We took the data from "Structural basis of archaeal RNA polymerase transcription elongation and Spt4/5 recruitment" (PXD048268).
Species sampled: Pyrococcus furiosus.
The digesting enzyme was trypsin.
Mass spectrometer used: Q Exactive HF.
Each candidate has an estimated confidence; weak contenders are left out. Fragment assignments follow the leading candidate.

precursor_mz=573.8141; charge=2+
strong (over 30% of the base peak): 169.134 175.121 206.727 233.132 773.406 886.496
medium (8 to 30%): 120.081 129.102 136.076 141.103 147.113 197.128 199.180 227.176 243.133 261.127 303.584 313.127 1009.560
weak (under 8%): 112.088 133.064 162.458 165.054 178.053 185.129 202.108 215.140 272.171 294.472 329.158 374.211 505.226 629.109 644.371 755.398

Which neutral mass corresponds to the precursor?
1145.614 Da [(m/z − 1.00728) × 2].

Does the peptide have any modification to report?
Yes: oxidation on M1.

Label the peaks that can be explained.
Imm-R-NH3 112.088 | y1 175.121 | b2-CH4SO 197.128 | internal-II-CO 199.180 | internal-IE-CO 215.140 | internal-II 227.176 | a2 233.132 | internal-IE 243.133 | b2 261.127 | b3 374.211 | y5 644.371 | y6-H2O 755.398 | y6 773.406 | y7 886.496

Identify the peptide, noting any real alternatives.
M[Oxidation]IIEENLIR - confident

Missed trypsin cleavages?
No site was missed.

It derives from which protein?
DUF2110 domain-containing protein (PFDSM3638_07000, A0A5C0XW51), residues 145 to 153.